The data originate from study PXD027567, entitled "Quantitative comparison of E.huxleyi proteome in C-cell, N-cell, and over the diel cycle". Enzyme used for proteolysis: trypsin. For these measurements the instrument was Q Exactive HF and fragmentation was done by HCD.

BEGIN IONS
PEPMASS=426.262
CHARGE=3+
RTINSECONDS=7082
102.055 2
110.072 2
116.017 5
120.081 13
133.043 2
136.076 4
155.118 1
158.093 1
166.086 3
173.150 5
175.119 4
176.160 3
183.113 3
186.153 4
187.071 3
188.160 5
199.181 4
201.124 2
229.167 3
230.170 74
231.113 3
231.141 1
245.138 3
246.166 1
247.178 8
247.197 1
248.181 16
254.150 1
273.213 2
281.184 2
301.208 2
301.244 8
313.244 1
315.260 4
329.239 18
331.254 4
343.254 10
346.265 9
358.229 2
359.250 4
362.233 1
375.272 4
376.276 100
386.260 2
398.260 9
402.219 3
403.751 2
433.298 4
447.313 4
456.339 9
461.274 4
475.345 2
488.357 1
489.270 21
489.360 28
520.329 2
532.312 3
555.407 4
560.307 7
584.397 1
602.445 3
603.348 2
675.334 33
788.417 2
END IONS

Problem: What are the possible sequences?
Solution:
1. [TMT6plex]-VC[Carbamidomethyl]ADLIK[TMT6plex] (99%)

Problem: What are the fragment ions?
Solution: imm(C(cam)) = 133.043 | internal-AD = 187.071 | tag ion = 230.170 | a1 = 301.244 | b1 = 329.239 | y1-NH3 = 359.250 | y1 = 376.276 | a2 = 461.274 | b2 = 489.270 | y2 = 489.360 | a3 = 532.312 | b3 = 560.307 | y3 = 602.445 | b4 = 675.334 | b5 = 788.417

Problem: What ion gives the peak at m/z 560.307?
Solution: That's b3 at m/z 560.307, in other words the first 3 residues (VCA), charge 1+.

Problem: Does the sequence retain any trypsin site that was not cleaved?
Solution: No.

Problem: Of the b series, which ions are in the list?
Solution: b1, b2, b3, b4 and b5.